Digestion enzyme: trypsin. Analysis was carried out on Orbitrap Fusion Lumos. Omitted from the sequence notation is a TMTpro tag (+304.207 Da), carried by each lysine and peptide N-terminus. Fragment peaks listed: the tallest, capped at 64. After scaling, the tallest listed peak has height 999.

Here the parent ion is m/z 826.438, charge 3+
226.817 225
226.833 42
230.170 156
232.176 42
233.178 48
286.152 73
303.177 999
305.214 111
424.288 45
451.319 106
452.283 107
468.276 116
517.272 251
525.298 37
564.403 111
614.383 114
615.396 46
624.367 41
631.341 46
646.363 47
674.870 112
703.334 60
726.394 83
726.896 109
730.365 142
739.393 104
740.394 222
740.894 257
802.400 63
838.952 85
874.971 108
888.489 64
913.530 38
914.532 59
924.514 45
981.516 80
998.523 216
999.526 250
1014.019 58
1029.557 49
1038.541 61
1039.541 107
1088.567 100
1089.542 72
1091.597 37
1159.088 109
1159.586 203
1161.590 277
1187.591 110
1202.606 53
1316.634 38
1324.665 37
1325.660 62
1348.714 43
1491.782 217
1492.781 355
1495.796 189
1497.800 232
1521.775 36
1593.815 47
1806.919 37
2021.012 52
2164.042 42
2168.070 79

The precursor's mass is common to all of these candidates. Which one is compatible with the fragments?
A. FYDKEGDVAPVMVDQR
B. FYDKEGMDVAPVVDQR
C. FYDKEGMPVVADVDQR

C
Compare the matched b and y ions: 7 for A, 9 for B and 11 for C.

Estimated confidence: very strong
Labelled peaks: 303.177 (y2); 517.272 (y4); 703.334 (y6); 802.400 (y7); 998.523 (y9); 452.283 (b1); 730.365 (b3); 646.363 (b5^2); 1348.714 (b6); 674.870 (b6^2); 740.394 (b7^2); 286.152 (y2-NH3); 424.288 (a1); 305.214 (cleaved tag); 740.894 (b7^2 isotope); 999.526 (y9 isotope)